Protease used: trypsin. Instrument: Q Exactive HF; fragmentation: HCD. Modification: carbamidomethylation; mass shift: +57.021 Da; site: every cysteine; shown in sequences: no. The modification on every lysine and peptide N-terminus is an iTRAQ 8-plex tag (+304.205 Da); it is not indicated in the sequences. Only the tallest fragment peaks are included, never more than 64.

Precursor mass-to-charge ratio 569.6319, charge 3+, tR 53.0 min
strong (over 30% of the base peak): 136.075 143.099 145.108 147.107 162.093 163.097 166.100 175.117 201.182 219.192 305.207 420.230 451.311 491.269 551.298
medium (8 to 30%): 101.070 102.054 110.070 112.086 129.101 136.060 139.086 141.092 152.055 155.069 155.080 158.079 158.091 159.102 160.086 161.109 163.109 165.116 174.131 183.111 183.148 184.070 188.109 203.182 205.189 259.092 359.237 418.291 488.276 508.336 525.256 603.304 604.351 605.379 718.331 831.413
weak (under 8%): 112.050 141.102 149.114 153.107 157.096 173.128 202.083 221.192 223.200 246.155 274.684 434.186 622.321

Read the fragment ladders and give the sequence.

Precursor m/z 569.6319 at 3+ works out to 1705.874 Da neutral mass.

y ions in order from the C-terminus, measured from water plus a proton (19.018):
y1 175.117: +156.099 = R
y2 246.155: +71.038 = A
y3 359.237: +113.082 = L/I
y4 488.276: +129.039 = E
y5 603.304: +115.028 = D
y6 718.331: +115.027 = D
y7 831.413: +113.082 = L/I
Difference between MH+ and the last y ion: 875.47 = residues not identified by this step

b ladder, starting at 1.007 for a proton, read from the N-terminus:
b2 491.269: +490.262 = tentatively A + D, or E + G, after taking off the terminal +304.21, order unknown
b3 604.351: +113.082 = L/I

From b 604.351, y 831.413 and the neutral mass: 272.12 = residues not identified by this step

Together the steps give <490.262>L<272.12>LDDELAR, with each open stretch written as its mass. Read L as L or I.

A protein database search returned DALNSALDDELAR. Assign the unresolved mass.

[iTRAQ8plex]-DA weighs 490.269, for the gap of 490.262.
NSA weighs 272.112, for the gap of 272.12.
The peptide's calculated mass is 1705.879 Da.

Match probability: 99%
Identified fragments:
102.05 → imm. E
112.09 → imm. R-NH3
158.09 → y1-NH3
175.12 → y1
246.16 → y2
305.21 → whole tag
359.24 → y3
488.28 → y4
491.27 → b2
603.30 → y5
604.35 → b3
718.33 → y6
831.41 → y7